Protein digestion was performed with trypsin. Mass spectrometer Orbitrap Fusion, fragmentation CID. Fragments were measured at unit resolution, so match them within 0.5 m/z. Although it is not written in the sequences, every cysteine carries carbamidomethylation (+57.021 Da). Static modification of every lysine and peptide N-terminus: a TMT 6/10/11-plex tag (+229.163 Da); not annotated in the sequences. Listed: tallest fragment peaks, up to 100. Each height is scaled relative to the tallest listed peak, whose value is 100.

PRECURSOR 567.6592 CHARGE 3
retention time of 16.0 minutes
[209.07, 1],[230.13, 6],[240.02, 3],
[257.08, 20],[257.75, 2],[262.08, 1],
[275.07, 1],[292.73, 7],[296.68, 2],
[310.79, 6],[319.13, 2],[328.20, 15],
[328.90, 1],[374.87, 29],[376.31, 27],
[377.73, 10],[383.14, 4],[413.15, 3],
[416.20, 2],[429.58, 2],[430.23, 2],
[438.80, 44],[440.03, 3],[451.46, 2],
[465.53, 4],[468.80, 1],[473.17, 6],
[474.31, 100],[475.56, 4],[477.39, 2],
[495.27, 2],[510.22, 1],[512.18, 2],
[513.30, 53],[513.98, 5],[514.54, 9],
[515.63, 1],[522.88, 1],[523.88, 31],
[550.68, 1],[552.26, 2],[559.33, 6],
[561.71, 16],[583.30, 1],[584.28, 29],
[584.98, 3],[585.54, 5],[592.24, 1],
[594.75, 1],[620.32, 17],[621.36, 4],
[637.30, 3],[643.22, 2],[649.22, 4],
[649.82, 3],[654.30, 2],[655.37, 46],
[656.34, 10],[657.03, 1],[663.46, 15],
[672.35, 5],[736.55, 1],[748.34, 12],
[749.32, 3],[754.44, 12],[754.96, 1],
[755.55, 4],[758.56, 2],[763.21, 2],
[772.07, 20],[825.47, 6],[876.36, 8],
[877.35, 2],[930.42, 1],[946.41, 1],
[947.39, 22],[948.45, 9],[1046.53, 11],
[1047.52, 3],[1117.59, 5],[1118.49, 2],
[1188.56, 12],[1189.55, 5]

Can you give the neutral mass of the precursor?
That works out to 1699.956 Da: (m/z − 1.00728) × 3.

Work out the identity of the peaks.
376.31 is y1 | 513.30 is y2 | 257.08 is y2²⁺ | 584.28 is y3 | 292.73 is y3²⁺ | 655.37 is y4 | 328.20 is y4²⁺ | 754.44 is y5 | 377.73 is y5²⁺ | 825.47 is y6 | 413.15 is y6²⁺ | 416.20 is b2 | 473.17 is b3 | 620.32 is b4 | 748.34 is b5 | 374.87 is b5²⁺ | 876.36 is b6 | 438.80 is b6²⁺ | 947.39 is b7 | 474.31 is b7²⁺ | 1046.53 is b8 | 523.88 is b8²⁺ | 1117.59 is b9 | 559.33 is b9²⁺ | 1188.56 is b10 | 663.46 is b11²⁺ | 495.27 is y2-H2O | 637.30 is y4-H2O | 561.71 is precursor-H2O³⁺ | 621.36 is b4 13C | 656.34 is y4 13C | 749.32 is b5 13C | 877.35 is b6 13C | 948.45 is b7 13C | 1047.52 is b8 13C | 1118.49 is b9 13C | 1189.55 is b10 13C

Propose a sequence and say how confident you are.
GEGFQQAVAAHK (very strong)

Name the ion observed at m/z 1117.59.
That's b9 at m/z 1117.59, in other words the first 9 residues (GEGFQQAVA), charge 1+.

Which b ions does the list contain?
b2, b3, b4, b5, b6, b7, b8, b9, b10 and b11.